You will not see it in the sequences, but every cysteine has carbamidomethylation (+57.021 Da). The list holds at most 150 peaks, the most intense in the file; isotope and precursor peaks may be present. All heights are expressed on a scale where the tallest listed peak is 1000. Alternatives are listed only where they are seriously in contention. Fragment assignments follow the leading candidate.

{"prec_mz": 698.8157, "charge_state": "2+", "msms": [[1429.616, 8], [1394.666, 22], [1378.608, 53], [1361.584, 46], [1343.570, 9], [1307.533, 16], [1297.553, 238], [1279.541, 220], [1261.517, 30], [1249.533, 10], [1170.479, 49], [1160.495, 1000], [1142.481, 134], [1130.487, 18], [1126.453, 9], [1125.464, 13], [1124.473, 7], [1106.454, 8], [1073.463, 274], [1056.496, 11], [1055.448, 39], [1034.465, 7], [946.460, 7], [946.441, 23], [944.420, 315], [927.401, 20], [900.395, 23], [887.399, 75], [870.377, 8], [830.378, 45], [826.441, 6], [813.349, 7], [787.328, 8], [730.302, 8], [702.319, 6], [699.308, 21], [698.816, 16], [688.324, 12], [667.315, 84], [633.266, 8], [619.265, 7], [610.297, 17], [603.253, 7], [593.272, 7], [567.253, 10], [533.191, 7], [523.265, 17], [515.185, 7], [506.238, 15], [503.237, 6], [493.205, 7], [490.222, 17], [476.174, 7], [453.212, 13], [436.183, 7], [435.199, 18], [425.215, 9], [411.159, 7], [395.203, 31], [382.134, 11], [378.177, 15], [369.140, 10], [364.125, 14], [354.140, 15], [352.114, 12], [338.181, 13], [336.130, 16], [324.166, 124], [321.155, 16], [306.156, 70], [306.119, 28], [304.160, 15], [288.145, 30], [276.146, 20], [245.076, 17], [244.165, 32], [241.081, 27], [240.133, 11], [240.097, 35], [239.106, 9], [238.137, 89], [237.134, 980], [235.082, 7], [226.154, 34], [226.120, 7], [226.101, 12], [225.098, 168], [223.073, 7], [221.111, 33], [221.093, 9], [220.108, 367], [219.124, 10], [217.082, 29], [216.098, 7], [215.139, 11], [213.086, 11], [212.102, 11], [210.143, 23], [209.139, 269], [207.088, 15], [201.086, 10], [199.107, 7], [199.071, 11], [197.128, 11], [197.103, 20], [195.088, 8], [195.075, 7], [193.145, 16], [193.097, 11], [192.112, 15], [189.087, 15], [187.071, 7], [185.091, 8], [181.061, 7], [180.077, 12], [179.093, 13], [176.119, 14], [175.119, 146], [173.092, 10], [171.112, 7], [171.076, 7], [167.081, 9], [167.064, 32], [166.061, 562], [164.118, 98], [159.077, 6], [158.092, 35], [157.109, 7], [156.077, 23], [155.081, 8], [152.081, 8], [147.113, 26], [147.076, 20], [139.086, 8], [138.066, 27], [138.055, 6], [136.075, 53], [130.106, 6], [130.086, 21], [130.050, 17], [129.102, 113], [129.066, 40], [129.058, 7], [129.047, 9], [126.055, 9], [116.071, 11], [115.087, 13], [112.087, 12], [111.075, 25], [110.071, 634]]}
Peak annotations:
ion	m/z
y11	1160.495
b2	237.134
imm H	110.071
y9	944.420
y10	1073.463
a2	209.139
y12	1297.553
y12-H2O	1279.541
int(HS)	225.098
y1	175.119
y11-H2O	1142.481
b3	324.166
b2 13C	238.137
y6	667.315
y8	887.399
b3-H2O	306.156
imm Y	136.075
y7	830.378
y10-H2O	1055.448
y1-NH3	158.092
y3	395.203
int(SE)	217.082
imm H 13C	111.075
a2 13C	210.143
int(HS-CO)	197.103
y9-NH3	927.401
b4-H2O	435.199
y4	523.265
y5	610.297
prec²⁺	698.816
y2-NH3	321.155
int(HSE-H2O)	336.130
int(SE-CO)	189.087
int(HS-H2O)	207.088
y3-NH3	378.177
y4-NH3	506.238
int(HSE)	354.140
y2	338.181
b4	453.212
int(HS) 13C	226.101
imm R-NH3	112.087
int(GY-CO)	193.097
int(SE-H2O)	199.071
b2-H2O	219.124
b6	567.253
int(GY)	221.093
a4	425.215
b8	787.328
y8-NH3	870.377
y7-NH3	813.349
int(SQ)	216.098
y1-H2O	157.109
y5-NH3	593.272
int(EG)	187.071
int(HSEG)	411.159
b10-NH3²⁺	493.205
int(YGSQ)	436.183
int(EG-CO)	159.077
Potential peptides:
#1 VHSEGGYGSQGYR - very high, 99%
Modified residues: none; Chemical formula: C59H85N19O21; Monoisotopic mass: 1395.6167 Da; Precursor mass error: +0.1 ppm; Share of listed intensity explained: 69%; Observed mass: 1395.617 Da; Order not shown by the fragments: none

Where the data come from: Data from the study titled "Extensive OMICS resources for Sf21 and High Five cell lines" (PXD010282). Organisms in this study: Spodoptera frugiperda and Trichoplusia ni. Sample details: strain: Sf21; material: cells; extract: tryptic peptides, high pH reversed-phase prefractionated; method: MaxQuant Andromeda peak list, HCD FTMS. Cleaved with trypsin. Processing: isotope clusters collapsed and converted to charge 1; other peaks left as measured.